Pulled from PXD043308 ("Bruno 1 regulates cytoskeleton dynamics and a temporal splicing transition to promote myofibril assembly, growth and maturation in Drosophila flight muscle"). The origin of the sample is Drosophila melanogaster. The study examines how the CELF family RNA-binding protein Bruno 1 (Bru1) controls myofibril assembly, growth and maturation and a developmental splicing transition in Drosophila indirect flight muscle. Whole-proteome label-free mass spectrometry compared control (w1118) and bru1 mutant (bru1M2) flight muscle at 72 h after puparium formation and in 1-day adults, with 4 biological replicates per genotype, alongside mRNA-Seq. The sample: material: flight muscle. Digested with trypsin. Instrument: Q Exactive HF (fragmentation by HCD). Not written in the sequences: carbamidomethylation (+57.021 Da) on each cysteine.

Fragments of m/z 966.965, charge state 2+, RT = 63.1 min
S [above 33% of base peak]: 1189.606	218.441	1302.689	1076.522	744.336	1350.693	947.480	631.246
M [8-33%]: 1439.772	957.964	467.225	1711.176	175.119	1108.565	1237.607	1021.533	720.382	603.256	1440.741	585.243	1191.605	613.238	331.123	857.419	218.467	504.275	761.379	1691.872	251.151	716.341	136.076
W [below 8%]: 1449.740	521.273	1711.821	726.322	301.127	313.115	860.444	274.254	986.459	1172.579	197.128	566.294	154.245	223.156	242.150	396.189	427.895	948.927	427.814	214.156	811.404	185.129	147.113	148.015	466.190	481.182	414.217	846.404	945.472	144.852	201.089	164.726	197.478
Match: ESNYHLLESVQESLER (99%)
PTMs: none; Molecular formula: C82H129N23O31; Calculated monoisotopic mass: 1931.9225 Da; Explained intensity: 58%; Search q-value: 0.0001; Source protein: Isoform C of Glutamate dehydrogenase, mitochondrial (Gdh, P54385-2); Protein positions: 453-468; Order taken from the database: E1-N3, Q11-E12, S13-E15
Interpreted peaks: y1 (175.119), y4 (504.275), y6 (761.379), y7 (860.444), y8 (947.480), y9 (1076.522), y10 (1189.606), y11 (1302.689), y12 (1439.772), y12^2+ (720.382), b3 (331.123), b5 (631.246), b6 (744.336), b7 (857.419), b8 (986.459), b10 (1172.579), b3-18 (313.115), b5-18 (613.238), b6-18 (726.322), a5 (603.256), a6 (716.341), prec-18^2+ (957.964), int HL-28 (223.156), int HL (251.151), int YH (301.127), int YHL (414.217), Y immonium (136.076)
Further peaks fit a co-eluting peptide: QIGNAVLESPLTTYAAER (2+), giving b2 (242.150), y9 (1021.533), y10 (1108.565), y11 (1237.607), y12 (1350.693)